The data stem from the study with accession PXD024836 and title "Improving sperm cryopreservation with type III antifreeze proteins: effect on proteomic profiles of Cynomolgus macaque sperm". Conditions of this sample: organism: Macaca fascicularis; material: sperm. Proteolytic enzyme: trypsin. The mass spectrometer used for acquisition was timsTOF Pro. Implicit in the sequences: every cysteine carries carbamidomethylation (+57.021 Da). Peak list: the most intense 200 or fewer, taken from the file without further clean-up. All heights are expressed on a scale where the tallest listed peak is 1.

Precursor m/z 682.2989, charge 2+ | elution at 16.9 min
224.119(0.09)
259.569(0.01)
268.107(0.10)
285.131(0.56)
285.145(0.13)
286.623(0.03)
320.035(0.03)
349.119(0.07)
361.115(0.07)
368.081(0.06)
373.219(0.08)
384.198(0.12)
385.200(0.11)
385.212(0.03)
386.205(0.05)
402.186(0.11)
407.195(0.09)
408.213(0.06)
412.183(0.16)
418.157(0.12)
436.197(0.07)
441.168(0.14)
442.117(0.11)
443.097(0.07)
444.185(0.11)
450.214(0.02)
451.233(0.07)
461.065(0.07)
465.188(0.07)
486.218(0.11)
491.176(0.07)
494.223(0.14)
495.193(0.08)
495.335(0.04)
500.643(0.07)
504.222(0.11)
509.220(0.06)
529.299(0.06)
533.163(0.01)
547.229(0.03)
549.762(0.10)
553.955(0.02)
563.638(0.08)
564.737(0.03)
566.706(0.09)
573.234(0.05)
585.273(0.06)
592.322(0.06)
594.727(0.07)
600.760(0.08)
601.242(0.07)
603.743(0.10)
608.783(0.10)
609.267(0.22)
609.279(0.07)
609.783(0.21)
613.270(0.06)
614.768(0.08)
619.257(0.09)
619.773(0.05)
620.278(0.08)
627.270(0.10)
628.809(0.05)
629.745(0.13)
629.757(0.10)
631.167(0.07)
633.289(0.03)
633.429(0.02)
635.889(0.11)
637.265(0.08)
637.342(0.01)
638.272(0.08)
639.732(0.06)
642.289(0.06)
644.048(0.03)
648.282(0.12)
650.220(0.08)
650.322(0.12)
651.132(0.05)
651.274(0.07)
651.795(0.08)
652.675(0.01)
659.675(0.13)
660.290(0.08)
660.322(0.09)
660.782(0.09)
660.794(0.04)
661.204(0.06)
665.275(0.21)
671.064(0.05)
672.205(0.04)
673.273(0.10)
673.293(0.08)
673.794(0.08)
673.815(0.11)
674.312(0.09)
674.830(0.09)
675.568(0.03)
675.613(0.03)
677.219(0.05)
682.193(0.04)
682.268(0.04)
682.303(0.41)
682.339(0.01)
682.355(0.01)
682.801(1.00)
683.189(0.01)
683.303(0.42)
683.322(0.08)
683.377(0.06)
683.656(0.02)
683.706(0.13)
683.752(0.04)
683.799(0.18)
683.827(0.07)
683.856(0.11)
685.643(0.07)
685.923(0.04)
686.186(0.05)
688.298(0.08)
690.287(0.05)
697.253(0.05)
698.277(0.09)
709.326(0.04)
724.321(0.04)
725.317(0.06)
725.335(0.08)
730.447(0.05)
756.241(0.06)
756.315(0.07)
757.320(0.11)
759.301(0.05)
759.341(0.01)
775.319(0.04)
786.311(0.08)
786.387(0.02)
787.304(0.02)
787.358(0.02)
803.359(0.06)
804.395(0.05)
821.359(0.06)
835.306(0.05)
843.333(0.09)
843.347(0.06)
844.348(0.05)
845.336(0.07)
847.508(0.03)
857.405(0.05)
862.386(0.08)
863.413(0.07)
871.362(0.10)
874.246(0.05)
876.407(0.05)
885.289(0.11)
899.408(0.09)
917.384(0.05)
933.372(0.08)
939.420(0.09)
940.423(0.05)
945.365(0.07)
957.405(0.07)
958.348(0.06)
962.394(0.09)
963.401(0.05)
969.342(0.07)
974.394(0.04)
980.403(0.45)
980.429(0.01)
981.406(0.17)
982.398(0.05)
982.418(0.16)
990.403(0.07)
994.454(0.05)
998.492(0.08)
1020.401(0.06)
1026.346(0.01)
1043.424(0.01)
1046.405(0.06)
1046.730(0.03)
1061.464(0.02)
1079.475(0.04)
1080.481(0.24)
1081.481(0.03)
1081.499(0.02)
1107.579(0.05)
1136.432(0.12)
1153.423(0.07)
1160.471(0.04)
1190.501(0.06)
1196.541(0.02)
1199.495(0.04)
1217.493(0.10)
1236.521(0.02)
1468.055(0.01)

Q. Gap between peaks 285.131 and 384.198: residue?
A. Gap of 99.067 observed, consistent with residue mass 99.068 for valine (V).

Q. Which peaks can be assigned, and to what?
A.
* 285.13 = b2
* 980.40 = y8
* 682.30 = prec++
* 981.41 = y8 13C
* 982.42 = y8 13C2
* 494.22 = y4
* 384.20 = b3
* 1217.49 = b10
* 407.20 = y3
* 962.39 = y8-H2O
* 673.79 = prec-NH3++
* 673.29 = prec-H2O++
* 756.32 = y6
* 957.41 = b8
* 843.35 = y7
* 963.40 = y8-H2O 13C
* 844.35 = y7 13C
* 1079.48 = y9
* 1199.50 = b10-H2O
* 1061.46 = y9-H2O

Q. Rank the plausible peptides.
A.
- FHVHSDFSMEK | 99%